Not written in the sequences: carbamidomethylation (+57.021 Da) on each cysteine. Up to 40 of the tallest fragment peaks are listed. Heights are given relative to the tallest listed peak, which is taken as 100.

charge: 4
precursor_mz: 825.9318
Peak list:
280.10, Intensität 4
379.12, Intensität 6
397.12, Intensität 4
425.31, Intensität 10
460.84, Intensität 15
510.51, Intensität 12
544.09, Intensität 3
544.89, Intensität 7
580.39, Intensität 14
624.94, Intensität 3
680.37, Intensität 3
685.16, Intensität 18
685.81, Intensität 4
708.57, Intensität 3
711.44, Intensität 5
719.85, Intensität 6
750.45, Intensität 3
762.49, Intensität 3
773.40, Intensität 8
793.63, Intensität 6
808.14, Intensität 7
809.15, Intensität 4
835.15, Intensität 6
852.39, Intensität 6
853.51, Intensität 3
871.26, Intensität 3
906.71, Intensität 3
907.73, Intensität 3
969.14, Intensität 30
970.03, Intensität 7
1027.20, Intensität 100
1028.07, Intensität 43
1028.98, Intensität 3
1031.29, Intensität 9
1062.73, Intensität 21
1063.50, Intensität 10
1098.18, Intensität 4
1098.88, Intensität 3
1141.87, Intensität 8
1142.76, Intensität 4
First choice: (+26.02)-LASVPAGGAVAVSAAPGSAAPAAGSAPAAAEEKKDEK
Match probability: 0.30
Measured neutral mass: 3299.698 Da
Fragment annotation: 1027.20 (y22^2) | 969.14 (y33^3) | 1062.73 (y23^2) | 685.16 (y22^3) | 460.84 (b11^2) | 510.51 (b12^2) | 425.31 (b10^2) | 1031.29 (y35^3) | 1141.87 (y25^2) | 1098.18 (y24^2) | 397.12 (b4) | 280.10 (b3-18) | 906.71 (y19^2) | 750.45 (b9) | 871.26 (y18^2)

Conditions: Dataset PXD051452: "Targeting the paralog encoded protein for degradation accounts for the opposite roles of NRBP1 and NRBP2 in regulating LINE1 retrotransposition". The analysed material came from Homo sapiens. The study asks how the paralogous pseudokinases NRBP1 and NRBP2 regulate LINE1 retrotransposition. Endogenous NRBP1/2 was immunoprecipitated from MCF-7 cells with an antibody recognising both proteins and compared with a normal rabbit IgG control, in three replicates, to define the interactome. The enzyme used for digestion was trypsin. Fragments were measured at unit resolution, so match them within 0.5 m/z.